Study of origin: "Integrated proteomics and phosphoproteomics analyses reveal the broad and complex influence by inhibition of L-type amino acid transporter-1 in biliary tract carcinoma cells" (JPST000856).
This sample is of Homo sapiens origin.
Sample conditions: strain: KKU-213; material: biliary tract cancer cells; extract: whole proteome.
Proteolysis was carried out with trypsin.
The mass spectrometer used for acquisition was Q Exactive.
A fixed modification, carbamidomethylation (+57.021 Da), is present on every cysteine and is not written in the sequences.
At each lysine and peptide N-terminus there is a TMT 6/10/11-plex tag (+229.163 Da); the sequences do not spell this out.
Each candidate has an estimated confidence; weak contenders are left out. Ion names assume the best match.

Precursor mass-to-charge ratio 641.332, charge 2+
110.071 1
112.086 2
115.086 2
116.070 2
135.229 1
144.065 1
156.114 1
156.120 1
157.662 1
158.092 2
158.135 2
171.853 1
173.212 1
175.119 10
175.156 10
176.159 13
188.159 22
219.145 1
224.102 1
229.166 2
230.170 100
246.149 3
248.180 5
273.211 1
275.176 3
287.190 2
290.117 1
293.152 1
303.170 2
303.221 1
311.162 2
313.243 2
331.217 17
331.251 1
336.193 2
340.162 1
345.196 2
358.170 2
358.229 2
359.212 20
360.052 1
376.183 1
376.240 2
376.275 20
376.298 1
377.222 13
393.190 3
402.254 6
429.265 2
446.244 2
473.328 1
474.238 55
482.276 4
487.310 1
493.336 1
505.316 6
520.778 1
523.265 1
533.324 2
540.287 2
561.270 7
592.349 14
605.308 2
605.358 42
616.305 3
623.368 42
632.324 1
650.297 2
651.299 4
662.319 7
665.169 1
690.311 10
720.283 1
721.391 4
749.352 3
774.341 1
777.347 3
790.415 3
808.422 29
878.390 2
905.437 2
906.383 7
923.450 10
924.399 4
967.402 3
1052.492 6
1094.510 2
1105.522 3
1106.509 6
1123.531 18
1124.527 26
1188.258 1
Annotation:
  376.275 y1
  505.316 y2
  592.349 y3
  721.391 y4
  808.422 y5
  923.450 y6
  359.212 b1
  474.238 b2
  561.270 b3
  690.311 b4
  777.347 b5
  906.383 b6
  487.310 y2-H2O
  790.415 y5-H2O
  905.437 y6-H2O
  331.217 a1
  446.244 a2
  662.319 a4
  749.352 a5
  878.390 a6
  632.324 precursor-H2O++
  230.170 whole tag
Suggested sequence: EN(+0.98)SESEK, 99%
Modifications: deamidation on N2; Elemental formula: C47[13C]8H90N10[15N]2O22; Theoretical neutral mass: 1280.6502 Da; Explained intensity: 50%; Source protein: Peptidyl-prolyl cis-trans isomerase G (PPIG, Q13427); Location: 656-662; Protein's organism: Homo sapiens